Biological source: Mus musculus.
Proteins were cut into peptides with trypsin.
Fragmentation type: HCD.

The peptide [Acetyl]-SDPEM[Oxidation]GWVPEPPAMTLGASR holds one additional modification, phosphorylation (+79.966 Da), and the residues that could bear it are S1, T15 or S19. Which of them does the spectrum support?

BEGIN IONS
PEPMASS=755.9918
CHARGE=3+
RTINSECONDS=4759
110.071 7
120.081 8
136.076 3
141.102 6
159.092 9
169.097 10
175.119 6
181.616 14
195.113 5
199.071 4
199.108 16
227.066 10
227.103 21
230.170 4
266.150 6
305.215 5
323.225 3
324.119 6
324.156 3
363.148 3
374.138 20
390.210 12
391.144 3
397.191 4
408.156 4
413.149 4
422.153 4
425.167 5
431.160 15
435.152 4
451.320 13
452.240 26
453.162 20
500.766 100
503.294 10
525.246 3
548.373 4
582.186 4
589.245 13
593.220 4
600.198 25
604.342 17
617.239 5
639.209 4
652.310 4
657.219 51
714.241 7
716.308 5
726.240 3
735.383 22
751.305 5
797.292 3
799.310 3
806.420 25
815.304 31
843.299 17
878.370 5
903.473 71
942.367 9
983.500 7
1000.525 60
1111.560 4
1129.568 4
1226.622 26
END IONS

Answer: S1 ([Acetyl]-S[Phospho]DPEM[Oxidation]GWVPEPPAMTLGASR). S1 accounts for y10(2+) at 500.766, y9 at 903.473 and y10 at 1000.525, which T15 cannot do. A modification at S1 accounts for y10(2+) at 500.766, y9 at 903.473 and y10 at 1000.525, whereas one at S19 does not.

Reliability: high, 99%
Matched peaks:
internal-PA-CO: 141.102
imm(W): 159.092
internal-PA: 169.097
y1: 175.119
internal-PP: 195.113
internal-PE-CO: 199.108
b2-H3PO4: 227.066
internal-PE: 227.103
internal-PPA: 266.150
b3-H3PO4: 324.119
internal-PEP: 324.156
internal-PEM[Oxidation]: 374.138
y4: 390.210
internal-M[Oxidation]GW: 391.144
internal-PPAM: 397.191
internal-PEM[Oxidation]G: 431.160
y9(2+): 452.240
b4-H3PO4: 453.162
y10(2+): 500.766
y5: 503.294
b5-H3PO4: 600.198
y6: 604.342
internal-PEM[Oxidation]GW: 617.239
b6-H3PO4: 657.219
internal-PEM[Oxidation]GWV: 716.308
y7: 735.383
y8: 806.420
b7-H3PO4: 843.299
y9: 903.473
b8-H3PO4: 942.367
y10-NH3: 983.500
y10: 1000.525
y11-H2O: 1111.560
y11: 1129.568
y12: 1226.622